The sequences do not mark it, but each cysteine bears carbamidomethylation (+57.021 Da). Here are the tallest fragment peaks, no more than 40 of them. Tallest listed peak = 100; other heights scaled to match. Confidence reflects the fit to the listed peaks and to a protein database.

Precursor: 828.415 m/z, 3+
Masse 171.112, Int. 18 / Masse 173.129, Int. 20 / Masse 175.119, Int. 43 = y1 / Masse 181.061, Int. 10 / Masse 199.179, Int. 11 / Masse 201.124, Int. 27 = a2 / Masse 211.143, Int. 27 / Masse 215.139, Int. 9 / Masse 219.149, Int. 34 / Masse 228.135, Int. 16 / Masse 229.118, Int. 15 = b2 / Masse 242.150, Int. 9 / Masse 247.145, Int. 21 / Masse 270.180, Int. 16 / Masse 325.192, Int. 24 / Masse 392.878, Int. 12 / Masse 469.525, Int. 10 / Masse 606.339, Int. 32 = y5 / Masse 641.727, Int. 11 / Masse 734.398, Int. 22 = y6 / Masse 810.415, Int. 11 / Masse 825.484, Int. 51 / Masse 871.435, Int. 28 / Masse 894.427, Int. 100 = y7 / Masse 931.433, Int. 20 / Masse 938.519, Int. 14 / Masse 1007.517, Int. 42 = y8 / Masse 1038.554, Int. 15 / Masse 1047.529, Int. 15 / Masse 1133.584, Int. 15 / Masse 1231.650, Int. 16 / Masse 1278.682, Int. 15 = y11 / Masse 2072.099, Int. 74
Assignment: LDWSTAEALAFGTLLCQGFNIR
Match confidence: 90%
Intensity explained: 37%
Bond coverage: 7 of 21
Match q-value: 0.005
Protein match: 2-oxoadipate dehydrogenase complex component E1 (dhtkd1, Q5PRA2)
Species: Danio rerio

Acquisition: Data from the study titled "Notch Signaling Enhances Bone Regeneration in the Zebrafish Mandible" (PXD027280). The origin of the sample is Danio rerio. The study asks how Notch signaling affects bone regeneration after mandibular injury in zebrafish, using pharmacological Notch inhibition and conditional transgenic Notch stimulation. Proteomics of the regenerating mandible tissue was used to examine how Notch shapes the metabolic landscape of the callus. Sample details: material: regenerating mandible tissue. The proteins underwent trypsin digestion. Instrument for these spectra: Q Exactive HF. Fragment m/z values are singly charged equivalents where a charge could be assigned, and as recorded otherwise.